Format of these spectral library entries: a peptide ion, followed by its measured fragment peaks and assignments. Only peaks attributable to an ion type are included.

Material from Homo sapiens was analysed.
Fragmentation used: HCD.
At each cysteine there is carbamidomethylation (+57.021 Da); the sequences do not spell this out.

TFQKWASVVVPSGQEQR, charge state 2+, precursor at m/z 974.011
	[1570.822, 5%] [y14+]
	[1442.743, 53%] [y13+]
	[1256.660, 72%] [y12+]
	[1185.624, 66%] [y11+]
	[1098.596, 22%] [y10+]
	[999.523, 55%] [y9+]
	[948.490, 3%] [b8+]
	[900.456, 42%] [y8+]
	[883.425, 5%] [y8-NH3+]
	[831.420, 3%] [b7-H2O+]
	[801.387, 100%] [y7+]
	[784.360, 19%] [y7-NH3+]
	[762.393, 10%] [b6+]
	[704.331, 3%] [y6+]
	[691.355, 17%] [b5+]
	[673.341, 4%] [b5-H2O+]
	[663.361, 5%] [a5+]
	[505.276, 4%] [b4+]
	[443.240, 9%] [int. QKW]
	[377.183, 21%] [b3+]
	[370.173, 3%] [int. PSGQ]
	[357.214, 3%] [int. ASVV]
	[303.178, 19%] [y2+]
	[286.153, 3%] [y2-NH3+]
	[276.134, 14%] [int. FQ]
	[257.161, 15%] [int. QK]
	[249.124, 24%] [b2+]
	[221.129, 34%] [a2+]
	[175.119, 14%] [y1+]
	[159.092, 6%] [immonium W]
	[120.081, 4%] [immonium F]
	[102.055, 3%] [immonium E]
	[101.071, 50%] [immonium Q]
How sure: near certain, 99%

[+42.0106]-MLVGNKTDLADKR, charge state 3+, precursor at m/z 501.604
	[901.448, 7%] [b8+]
	[818.438, 18%] [y7+]
	[800.430, 2%] [y7-H2O+]
	[717.391, 7%] [y6+]
	[665.380, 8%] [y12++]
	[608.836, 19%] [y11++]
	[602.364, 13%] [y5+]
	[599.833, 1%] [y11-H2O++]
	[559.302, 27%] [y10++]
	[550.794, 3%] [y10-NH3++]
	[530.793, 2%] [y9++]
	[489.279, 12%] [y4+]
	[473.774, 1%] [y8++]
	[443.923, 3%] [y12+++]
	[418.241, 8%] [y3+]
	[401.216, 1%] [y3-NH3+]
	[386.211, 5%] [b3+]
	[358.217, 4%] [a3+]
	[303.214, 100%] [y2+]
	[301.685, 7%] [y5++]
	[300.166, 3%] [int. GNK]
	[287.143, 52%] [b2+]
	[271.140, 1%] [int. VGN]
	[243.146, 2%] [int. NK]
	[229.119, 1%] [int. DL]
	[213.160, 8%] [int. LV]
	[201.124, 5%] [int. DL-CO]
	[185.165, 27%] [int. LV-CO]
	[175.119, 21%] [y1+]
	[174.059, 11%] [b1+]
	[146.064, 14%] [a1+]
How sure: near certain, 99%